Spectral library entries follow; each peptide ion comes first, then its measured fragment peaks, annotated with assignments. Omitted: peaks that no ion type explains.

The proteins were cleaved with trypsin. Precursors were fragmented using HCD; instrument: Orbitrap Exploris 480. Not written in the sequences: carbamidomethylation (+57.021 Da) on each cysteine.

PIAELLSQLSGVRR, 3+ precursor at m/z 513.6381
- 173.093 1 "int. AE-CO"
- 175.120 8 "y1"
- 183.151 52 "a2"
- 185.130 2 "int. IA"
- 201.088 6 "int. AE"
- 211.145 12 "b2"
- 243.135 1 "int. EL"
- 282.183 4 "b3"
- 314.173 9 "int. IAE"
- 408.248 1 "y7++"
- 411.226 2 "b4"
- 427.257 2 "int. IAEL"
- 451.764 5 "y8++"
- 470.286 2 "y4-NH3"
- 508.307 8 "y9++"
- 524.312 1 "b5"
- 556.339 1 "y5-H2O"
- 557.319 4 "y5-NH3"
- 564.850 15 "y10++"
- 574.347 2 "y5"
- 620.366 3 "y11-H2O++"
- 629.372 17 "y11++"
- 655.885 5 "y12-H2O++"
- 664.891 100 "y12++"
- 670.403 3 "y6-NH3"
- 687.431 2 "y6"
- 712.424 1 "y13-H2O++"
- 712.928 2 "y13-H2O++ M+1"
- 721.433 35 "y13++"
- 798.465 3 "y7-NH3"
- 815.491 2 "y7"
- 885.497 8 "y8-NH3"
- 902.522 4 "y8"
- 998.580 3 "y9-NH3"
- 1015.603 1 "y9"
- 1111.666 1 "y10-NH3"
Confidence: secure, 99%

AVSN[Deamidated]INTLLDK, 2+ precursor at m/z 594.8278
- 129.103 3 "y1-H2O"
- 130.087 2 "y1-NH3"
- 143.119 100 "a2"
- 147.114 5 "y1"
- 171.114 29 "b2"
- 175.073 2 "int. SN[Deamidated]-CO"
- 187.109 1 "int. VS"
- 200.141 1 "int. IN-CO"
- 203.068 2 "int. SN[Deamidated]"
- 215.141 1 "int. TL"
- 216.099 4 "int. NT"
- 228.136 2 "int. IN"
- 240.136 1 "b3-H2O"
- 244.131 1 "y2-H2O"
- 258.147 3 "b3"
- 262.141 10 "y2"
- 311.174 2 "int. INT-H2O"
- 316.152 2 "int. SN[Deamidated]I"
- 329.184 5 "int. INT"
- 355.163 2 "b4-H2O"
- 373.175 2 "b4"
- 375.226 10 "y3"
- 430.197 2 "int. SN[Deamidated]IN"
- 442.269 3 "int. INTL"
- 488.310 8 "y4"
- 589.359 7 "y5"
- 685.393 2 "y6-H2O"
- 686.376 3 "y6-NH3"
- 703.403 20 "y6"
- 816.488 12 "y7"
- 931.517 7 "y8"
- 1000.536 4 "y9-H2O"
- 1018.550 44 "y9"
Confidence: secure, 99%